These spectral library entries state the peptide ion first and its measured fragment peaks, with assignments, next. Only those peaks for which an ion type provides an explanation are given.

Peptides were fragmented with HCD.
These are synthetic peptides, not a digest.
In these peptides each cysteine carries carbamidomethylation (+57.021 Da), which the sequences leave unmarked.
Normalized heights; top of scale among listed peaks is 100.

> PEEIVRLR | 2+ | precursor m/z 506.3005
497.789 100.00 "precursor-NH3(2+)"
393.253 94.24 "y6(2+)"
175.119 51.26 "y1"
227.103 48.23 "b2"
199.108 44.57 "a2"
768.473 43.54 "y6-NH3"
356.145 37.58 "b3"
897.515 34.34 "y7-NH3"
328.732 32.05 "y5(2+)"
457.774 24.60 "y7(2+)"
785.498 23.23 "y6"
526.346 22.43 "y4-NH3"
497.299 20.87 "precursor-H2O(2+)"
724.398 20.74 "b6"
914.543 18.08 "y7"
639.429 17.25 "y5-NH3"
543.372 15.78 "y4"
837.484 14.71 "b7"
809.486 13.64 "a7"
288.203 12.73 "y2"
656.458 12.35 "y5"
469.228 11.67 "b4"
427.278 10.62 "y3-NH3"
384.245 7.62 "y6-H2O(2+)"
441.234 7.02 "a4"
444.303 6.38 "y3"
448.770 5.27 "y7-H2O(2+)"
112.087 4.92 "Imm-R-NH3"
157.109 4.00 "y1-H2O"
767.485 2.61 "y6-H2O"
568.299 2.43 "b5"
896.532 2.29 "y7-H2O"
158.092 2.20 "y1-NH3"
271.177 2.13 "y2-NH3"
259.091 1.93 "int. EE"
328.150 1.79 "a3"
362.704 1.67 "b6(2+)"
540.305 1.64 "a5"
372.179 1.61 "int. EEI"
696.401 1.47 "a6"
272.191 1.34 "y4(2+)"
707.370 1.19 "b6-NH3"
Probability correct: 99%

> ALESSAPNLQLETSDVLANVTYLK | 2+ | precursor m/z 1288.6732
1009.540 100.00 "y18(2+)"
1280.160 45.20 "precursor-NH3(2+)"
559.271 34.59 "b6"
541.257 27.63 "b6-H2O"
1565.832 25.02 "y14"
808.452 24.51 "y7"
1323.725 24.49 "y12"
1045.060 23.35 "y19(2+)"
921.538 21.99 "y8"
1452.758 21.44 "y13"
1279.669 19.88 "precursor-H2O(2+)"
524.305 17.56 "y4"
1132.085 17.25 "y21(2+)"
1693.899 16.60 "y15"
737.419 16.03 "y6"
883.452 15.70 "b9"
1011.509 15.67 "b10"
260.195 13.19 "y2"
1124.595 12.92 "b11"
1196.604 12.20 "y22(2+)"
1253.626 12.12 "b12"
1222.665 11.84 "y11"
1088.578 10.59 "y20(2+)"
423.258 10.15 "y3"
623.371 8.69 "y5"
1655.796 8.08 "b16"
1135.638 7.81 "y10"
1020.610 6.57 "y9"
1354.688 6.27 "b13"
1839.962 6.25 "b18"
1768.874 5.75 "b17"
1001.015 5.48 "y18-NH3(2+)"
453.242 4.64 "int. PNLQ"
865.435 4.61 "b9-H2O"
531.279 4.52 "a6"
1638.781 4.37 "b16-NH3"
866.425 4.00 "b9-NH3"
994.486 3.97 "b10-NH3"
993.498 3.72 "b10-H2O"
401.198 3.68 "b4"
1676.853 3.18 "y15-NH3"
325.185 3.10 "int. PNL"
1556.739 3.05 "b15"
1806.969 2.97 "y16"
1106.602 2.77 "b11-H2O"
Probability correct: 99%